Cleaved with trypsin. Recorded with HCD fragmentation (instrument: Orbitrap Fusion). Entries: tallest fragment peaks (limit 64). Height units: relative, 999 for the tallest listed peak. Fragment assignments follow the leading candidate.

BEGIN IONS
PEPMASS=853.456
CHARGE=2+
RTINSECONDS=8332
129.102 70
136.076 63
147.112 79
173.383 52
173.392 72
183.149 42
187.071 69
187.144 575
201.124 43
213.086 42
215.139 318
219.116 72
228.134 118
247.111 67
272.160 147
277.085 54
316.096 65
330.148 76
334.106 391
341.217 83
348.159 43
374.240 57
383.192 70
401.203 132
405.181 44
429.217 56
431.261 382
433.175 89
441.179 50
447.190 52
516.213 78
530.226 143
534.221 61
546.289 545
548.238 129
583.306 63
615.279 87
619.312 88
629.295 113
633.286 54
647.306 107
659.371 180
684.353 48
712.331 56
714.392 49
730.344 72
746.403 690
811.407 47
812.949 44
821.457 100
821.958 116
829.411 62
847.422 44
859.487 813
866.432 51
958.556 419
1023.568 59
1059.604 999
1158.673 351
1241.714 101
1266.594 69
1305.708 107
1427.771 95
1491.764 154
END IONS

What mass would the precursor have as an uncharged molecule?
1704.897 Da, found by subtracting 1.00728 from the m/z and multiplying the difference by 2.

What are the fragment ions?
147.112 (y1), 374.240 (y4), 431.261 (y5), 546.289 (y6), 659.371 (y7), 746.403 (y8), 859.487 (y9), 958.556 (y10), 1059.604 (y11), 1158.673 (y12), 1305.708 (y13), 1491.764 (y15), 215.139 (b2), 272.160 (b3), 401.203 (b4), 548.238 (b5), 647.306 (b6), 847.422 (b8), 129.102 (y1-H2O), 1241.714 (y13-CH4SO), 1427.771 (y15-CH4SO), 383.192 (b4-H2O), 530.226 (b5-H2O), 583.306 (b6-CH4SO), 629.295 (b6-H2O), 684.353 (b7-CH4SO), 730.344 (b7-H2O), 829.411 (b8-H2O), 187.144 (a2), 619.312 (a6), 821.457 (parent-CH4SO^2), 187.071 (internal-GE), 201.124 (internal-VT), 219.116 (internal-M[Oxidation]V-CO), 228.134 (internal-GGI), 247.111 (internal-M[Oxidation]V), 277.085 (internal-EM[Oxidation]), 316.096 (internal-GEM[Oxidation]-H2O), 330.148 (internal-M[Oxidation]VT-H2O), 334.106 (internal-GEM[Oxidation]), 348.159 (internal-M[Oxidation]VT), 433.175 (internal-GEM[Oxidation]V), 447.190 (internal-LGEM[Oxidation]), 821.958 (parent-CH4SO^2 13C)

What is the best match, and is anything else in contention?
TLGEM[Oxidation]VTVLSIDGGGIK (secure, 99%)

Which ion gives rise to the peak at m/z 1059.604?
m/z 1059.604 corresponds to y11, i.e. the last 11 residues (TVLSIDGGGIK), charge 1+.

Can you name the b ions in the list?
b2, b3, b4, b5, b6 and b8.

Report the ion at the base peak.
m/z 1059.604 is y11: the last 11 residues (TVLSIDGGGIK), charge 1+.

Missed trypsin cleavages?
The peptide contains none.